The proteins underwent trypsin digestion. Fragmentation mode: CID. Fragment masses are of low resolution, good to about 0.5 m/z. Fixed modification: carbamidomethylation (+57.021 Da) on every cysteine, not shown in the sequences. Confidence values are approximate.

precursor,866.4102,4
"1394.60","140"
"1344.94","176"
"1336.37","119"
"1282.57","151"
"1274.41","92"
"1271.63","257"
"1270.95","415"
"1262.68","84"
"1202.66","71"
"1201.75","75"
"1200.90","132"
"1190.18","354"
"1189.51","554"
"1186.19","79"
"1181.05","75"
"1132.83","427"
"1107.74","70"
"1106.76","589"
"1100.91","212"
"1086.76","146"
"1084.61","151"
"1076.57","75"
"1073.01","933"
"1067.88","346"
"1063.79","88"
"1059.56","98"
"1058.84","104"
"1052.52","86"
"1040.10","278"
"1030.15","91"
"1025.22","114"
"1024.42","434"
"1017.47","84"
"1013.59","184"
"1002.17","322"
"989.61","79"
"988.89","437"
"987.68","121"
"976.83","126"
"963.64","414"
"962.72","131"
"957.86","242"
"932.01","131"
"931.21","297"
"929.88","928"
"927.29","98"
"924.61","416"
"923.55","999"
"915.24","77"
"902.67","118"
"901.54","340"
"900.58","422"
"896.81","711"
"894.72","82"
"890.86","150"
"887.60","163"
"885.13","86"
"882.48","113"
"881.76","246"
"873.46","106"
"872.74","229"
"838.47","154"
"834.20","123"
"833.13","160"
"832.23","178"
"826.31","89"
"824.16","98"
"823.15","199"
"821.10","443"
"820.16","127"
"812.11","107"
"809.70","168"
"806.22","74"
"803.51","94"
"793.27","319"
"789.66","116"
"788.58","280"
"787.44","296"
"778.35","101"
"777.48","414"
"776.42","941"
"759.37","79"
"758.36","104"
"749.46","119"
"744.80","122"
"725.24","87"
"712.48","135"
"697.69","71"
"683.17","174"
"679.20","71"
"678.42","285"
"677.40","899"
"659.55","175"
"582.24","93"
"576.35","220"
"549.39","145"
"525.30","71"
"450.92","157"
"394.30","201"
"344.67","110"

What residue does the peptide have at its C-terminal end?
Lysine, i.e. K.

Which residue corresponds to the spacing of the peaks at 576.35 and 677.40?
gap=101.05; residue=threonine (T); residue mass=101.05

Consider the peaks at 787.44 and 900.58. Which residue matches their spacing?
Measured gap 113.14 versus residue mass 113.08: a match to leucine or isoleucine (L/I).

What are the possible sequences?
HHIHYVIPYDGDQSVVDASENYFVTDNVTK
Certainty: firm

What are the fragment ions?
b5^2	344.67
b6^2	394.30
b7^2	450.92
b4	525.30
y5	576.35
y6	677.40
y6+i	678.42
y7	776.42
y7+i	777.48
b6	787.44
b21^3	793.27
b15^2	881.76
b7-H2O	882.48
b23^3	896.81
b7	900.58
y8	923.55
y8+i	924.61
b16^2	931.21
b17^2	988.89
b18^2	1024.42
b19^2	1067.88
b21^2	1189.51
b22^2	1270.95
y23^2	1282.57

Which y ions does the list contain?
y5, y6, y7, y8 and y23.

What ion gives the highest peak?
The ion y8 gives the peak at m/z 923.55; it corresponds to the last 8 residues (FVTDNVTK), charge 1+.

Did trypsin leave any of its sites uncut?
Count: 0.